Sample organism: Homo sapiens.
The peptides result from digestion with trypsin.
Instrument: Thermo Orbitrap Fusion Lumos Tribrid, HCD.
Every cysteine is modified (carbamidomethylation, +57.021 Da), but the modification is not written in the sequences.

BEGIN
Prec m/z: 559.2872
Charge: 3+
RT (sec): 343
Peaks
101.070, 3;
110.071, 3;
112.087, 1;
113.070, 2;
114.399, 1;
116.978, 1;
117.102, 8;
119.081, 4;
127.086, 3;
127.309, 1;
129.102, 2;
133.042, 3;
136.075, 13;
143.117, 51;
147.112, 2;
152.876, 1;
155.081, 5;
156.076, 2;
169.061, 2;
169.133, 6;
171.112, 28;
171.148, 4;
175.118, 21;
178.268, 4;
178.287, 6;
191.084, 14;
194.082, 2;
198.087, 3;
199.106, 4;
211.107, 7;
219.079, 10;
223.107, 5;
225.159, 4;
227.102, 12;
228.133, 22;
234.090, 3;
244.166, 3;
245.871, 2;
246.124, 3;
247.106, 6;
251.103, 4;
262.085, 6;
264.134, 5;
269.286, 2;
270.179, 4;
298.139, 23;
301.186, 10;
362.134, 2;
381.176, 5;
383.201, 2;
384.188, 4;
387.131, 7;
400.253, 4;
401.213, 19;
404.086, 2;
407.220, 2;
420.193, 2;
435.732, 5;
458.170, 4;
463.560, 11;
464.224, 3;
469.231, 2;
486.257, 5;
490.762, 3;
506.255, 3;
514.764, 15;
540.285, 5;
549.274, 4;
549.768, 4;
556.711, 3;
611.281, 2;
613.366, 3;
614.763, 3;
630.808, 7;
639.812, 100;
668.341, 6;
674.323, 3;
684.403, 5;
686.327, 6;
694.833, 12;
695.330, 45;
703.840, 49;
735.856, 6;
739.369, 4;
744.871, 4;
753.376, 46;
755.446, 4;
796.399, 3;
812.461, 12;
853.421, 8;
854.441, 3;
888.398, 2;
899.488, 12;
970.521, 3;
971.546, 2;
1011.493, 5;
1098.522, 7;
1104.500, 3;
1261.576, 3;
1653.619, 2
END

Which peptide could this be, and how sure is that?
1) AVVQYSGTGQQRPER, very high, 99%

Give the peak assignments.
y1 (175.118), y3 (401.213), y6++ (407.220), y7++ (435.732), y8++ (486.257), y9++ (514.764), y11++ (639.812), y12++ (703.840), y13++ (753.376), b2 (171.112), b3 (270.179), y3-H2O (383.201), y3-NH3 (384.188), y4-NH3 (540.285), y5-NH3 (668.341), y6-NH3 (796.399), y7-NH3 (853.421), y9-NH3 (1011.493), y9-NH3++ (506.255), y10-NH3 (1098.522), y10-H2O++ (549.274), y10-NH3++ (549.768), y11-NH3 (1261.576), y11-H2O++ (630.808), y12-H2O++ (694.833), y12-NH3++ (695.330), a2 (143.117), int(PE-CO) (199.106), int(YS-CO) (223.107), int(PE) (227.102), int(VQ) (228.133), int(YS) (251.103), imm. Q (101.070), imm. R-NH3 (112.087), imm. Y (136.075)